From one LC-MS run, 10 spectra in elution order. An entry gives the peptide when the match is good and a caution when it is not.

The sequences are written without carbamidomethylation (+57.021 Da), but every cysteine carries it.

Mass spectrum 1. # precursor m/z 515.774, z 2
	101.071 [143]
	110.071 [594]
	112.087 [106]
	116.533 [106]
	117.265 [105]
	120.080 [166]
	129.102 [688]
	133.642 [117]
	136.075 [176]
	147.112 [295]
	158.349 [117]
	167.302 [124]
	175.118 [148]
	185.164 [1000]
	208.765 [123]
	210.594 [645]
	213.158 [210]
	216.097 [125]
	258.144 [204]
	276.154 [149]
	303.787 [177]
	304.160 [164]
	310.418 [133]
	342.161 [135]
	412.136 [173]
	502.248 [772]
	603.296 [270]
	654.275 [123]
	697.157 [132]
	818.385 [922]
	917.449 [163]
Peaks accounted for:
m/z 101.07: imm Q
m/z 129.10: y1-H2O
m/z 147.11: y1
m/z 185.16: a2
m/z 213.16: b2
m/z 216.10: int. SQ
m/z 258.14: y2-H2O
m/z 276.15: y2
m/z 502.25: y4
m/z 603.30: y5
m/z 818.39: y7
m/z 917.45: y8
Proposed sequence: IVSQTPEEK 95%
PTMs: none | Chemical formula: C44H75N11O17 | Intensity explained: 58% | Protein match: L-ectoine synthase (LOC116291205, A0A6P8HNF3)

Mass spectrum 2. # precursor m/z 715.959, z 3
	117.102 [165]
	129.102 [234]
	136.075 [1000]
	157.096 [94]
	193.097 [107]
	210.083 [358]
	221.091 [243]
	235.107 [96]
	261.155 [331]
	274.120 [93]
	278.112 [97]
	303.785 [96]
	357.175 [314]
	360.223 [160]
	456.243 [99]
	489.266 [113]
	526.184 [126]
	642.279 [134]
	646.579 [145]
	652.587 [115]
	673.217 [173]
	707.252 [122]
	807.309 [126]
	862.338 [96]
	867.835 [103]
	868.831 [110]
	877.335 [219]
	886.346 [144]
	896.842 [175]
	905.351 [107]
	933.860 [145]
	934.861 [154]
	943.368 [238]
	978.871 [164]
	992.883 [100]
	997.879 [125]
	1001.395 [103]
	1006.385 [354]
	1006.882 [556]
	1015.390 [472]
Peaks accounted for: no assignments
Proposed sequence: unknown

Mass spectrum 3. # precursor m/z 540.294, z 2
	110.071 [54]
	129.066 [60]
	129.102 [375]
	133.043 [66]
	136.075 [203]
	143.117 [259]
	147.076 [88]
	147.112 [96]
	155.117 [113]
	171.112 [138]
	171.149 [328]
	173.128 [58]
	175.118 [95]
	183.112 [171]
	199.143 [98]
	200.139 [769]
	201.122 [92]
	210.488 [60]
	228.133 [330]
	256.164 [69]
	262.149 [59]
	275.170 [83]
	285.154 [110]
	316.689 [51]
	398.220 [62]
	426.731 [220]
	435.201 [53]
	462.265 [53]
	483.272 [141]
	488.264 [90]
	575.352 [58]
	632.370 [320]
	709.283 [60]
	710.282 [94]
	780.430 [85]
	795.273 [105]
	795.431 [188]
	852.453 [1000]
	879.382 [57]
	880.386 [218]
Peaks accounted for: no assignments
Proposed sequence: unidentified

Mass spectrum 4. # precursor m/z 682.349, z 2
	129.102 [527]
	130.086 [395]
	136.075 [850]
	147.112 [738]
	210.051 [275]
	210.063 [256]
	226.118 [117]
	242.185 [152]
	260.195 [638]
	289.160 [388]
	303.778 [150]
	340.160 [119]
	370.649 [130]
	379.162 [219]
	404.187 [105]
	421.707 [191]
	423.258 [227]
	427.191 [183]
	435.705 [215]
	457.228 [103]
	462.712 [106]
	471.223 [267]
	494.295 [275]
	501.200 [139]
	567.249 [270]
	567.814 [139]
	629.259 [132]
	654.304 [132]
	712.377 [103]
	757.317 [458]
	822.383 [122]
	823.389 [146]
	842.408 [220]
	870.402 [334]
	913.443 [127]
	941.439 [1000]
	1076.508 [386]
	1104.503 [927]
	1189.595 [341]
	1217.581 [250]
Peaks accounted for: no assignments
Proposed sequence: not identified

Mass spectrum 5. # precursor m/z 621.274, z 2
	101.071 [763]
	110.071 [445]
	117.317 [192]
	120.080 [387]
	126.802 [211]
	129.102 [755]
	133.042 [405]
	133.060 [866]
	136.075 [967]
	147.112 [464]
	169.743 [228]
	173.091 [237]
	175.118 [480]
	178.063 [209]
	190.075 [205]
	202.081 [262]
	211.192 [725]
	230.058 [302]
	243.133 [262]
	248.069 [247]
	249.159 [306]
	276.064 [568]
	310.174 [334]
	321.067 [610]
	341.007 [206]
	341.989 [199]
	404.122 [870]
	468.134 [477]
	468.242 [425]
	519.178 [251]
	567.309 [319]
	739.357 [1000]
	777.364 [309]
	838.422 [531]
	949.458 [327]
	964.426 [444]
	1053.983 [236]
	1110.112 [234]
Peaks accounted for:
m/z 101.07: imm Q
m/z 129.10: y1-H2O
m/z 133.04: imm C(cam)
m/z 136.08: imm Y
m/z 147.11: y1
m/z 248.07: a2
m/z 276.06: b2
m/z 310.17: y2
m/z 404.12: b3
m/z 468.24: y4
m/z 567.31: y5
m/z 739.36: y7
m/z 838.42: y8
m/z 949.46: y9-NH3
Proposed sequence: DCQVGDVGTYK 98%
PTMs: only the fixed ones | Chemical formula: C51H80N14O20S | Intensity explained: 49% | Protein match: Titin-like isoform X3 (LOC116288075, A0A6P8HDK5)

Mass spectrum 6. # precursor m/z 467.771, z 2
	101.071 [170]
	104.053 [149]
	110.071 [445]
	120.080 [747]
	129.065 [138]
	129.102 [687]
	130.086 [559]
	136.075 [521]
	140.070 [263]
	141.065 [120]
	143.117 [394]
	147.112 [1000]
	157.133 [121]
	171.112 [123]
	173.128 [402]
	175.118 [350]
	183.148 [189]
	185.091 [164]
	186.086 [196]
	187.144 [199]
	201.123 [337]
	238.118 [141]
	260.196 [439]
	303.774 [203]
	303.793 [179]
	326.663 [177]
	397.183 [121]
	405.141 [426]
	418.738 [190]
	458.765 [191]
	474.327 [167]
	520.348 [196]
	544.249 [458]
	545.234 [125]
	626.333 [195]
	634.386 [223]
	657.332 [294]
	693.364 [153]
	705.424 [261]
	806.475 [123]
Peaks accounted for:
m/z 101.07: a1
m/z 120.08: imm F
m/z 129.10: y1-H2O
m/z 130.09: y1-NH3
m/z 147.11: y1
m/z 186.09: int. AN
m/z 260.20: y2
m/z 397.18: b4-H2O
m/z 458.77: precursor-H2O(2+)
m/z 520.35: y4
m/z 544.25: b5-H2O
m/z 545.23: b5-NH3
m/z 634.39: y5
m/z 657.33: b6-H2O
m/z 705.42: y6
m/z 806.48: y7
Proposed sequence: QTANFIIK 98%
PTMs: none | Chemical formula: C43H71N11O12 | Intensity explained: 50% | Protein match: NPC intracellular cholesterol transporter 2-like (LOC116305191, A0A6P8IUF0)

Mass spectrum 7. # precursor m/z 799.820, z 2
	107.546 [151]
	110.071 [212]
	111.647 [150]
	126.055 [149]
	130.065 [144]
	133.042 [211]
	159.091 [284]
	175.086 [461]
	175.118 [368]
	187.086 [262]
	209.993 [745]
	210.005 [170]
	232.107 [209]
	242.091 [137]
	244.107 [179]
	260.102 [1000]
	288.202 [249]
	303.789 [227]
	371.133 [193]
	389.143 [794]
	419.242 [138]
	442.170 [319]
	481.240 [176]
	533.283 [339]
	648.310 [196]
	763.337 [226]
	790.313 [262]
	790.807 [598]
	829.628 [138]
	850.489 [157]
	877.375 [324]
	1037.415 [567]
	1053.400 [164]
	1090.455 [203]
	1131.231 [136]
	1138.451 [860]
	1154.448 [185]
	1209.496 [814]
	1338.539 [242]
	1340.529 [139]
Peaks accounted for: no assignments
Proposed sequence: not identified

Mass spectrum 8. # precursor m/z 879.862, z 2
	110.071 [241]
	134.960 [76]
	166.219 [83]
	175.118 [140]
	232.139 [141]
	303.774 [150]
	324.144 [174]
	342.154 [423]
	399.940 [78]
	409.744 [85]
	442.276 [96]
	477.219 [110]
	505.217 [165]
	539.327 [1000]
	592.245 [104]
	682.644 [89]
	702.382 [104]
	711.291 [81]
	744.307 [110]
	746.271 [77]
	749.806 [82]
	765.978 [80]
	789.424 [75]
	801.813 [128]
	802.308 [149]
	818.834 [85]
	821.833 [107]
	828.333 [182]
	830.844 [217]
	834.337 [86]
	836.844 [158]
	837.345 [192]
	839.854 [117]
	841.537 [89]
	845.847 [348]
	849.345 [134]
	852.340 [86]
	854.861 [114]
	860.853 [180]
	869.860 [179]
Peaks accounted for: no assignments
Proposed sequence: not identified

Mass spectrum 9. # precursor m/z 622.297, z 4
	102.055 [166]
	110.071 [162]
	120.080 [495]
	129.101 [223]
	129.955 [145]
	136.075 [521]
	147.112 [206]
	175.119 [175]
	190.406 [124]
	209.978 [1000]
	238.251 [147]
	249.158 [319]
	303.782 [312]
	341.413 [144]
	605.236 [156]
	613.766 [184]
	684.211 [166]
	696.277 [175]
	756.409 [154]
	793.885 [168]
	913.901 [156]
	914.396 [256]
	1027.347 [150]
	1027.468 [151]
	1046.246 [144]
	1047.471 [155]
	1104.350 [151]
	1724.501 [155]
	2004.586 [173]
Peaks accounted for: no assignments
Proposed sequence: no reliable match

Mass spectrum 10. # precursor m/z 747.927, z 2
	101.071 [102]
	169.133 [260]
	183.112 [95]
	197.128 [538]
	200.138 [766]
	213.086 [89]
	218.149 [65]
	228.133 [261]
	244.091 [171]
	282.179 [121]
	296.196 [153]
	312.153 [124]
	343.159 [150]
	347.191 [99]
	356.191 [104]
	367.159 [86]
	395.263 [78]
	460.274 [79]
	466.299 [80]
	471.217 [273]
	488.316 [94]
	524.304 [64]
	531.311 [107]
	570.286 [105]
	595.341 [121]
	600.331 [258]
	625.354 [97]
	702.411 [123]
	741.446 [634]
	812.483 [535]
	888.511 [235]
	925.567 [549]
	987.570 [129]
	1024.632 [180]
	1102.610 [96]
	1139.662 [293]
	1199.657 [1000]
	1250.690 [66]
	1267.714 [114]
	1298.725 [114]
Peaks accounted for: no assignments
Proposed sequence: no peptide assigned
Some peaks fit a peptide that may have been co-isolated: VPVPDVSVVDLTVR, charge 2, m/z 747.93; its peaks: b2 197.13, b3 296.20, y4 488.32, y6 702.41, y8 888.51, y10 1102.61, y11 1199.66, y12 1298.73

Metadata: The biological source of the sample is Actinia fragacea. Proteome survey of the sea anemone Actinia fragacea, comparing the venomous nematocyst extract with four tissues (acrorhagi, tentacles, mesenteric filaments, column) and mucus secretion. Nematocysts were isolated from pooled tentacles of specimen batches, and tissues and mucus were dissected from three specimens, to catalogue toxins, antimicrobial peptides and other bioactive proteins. The peptides result from digestion with trypsin. Instrument and fragmentation method: Q Exactive HF, HCD.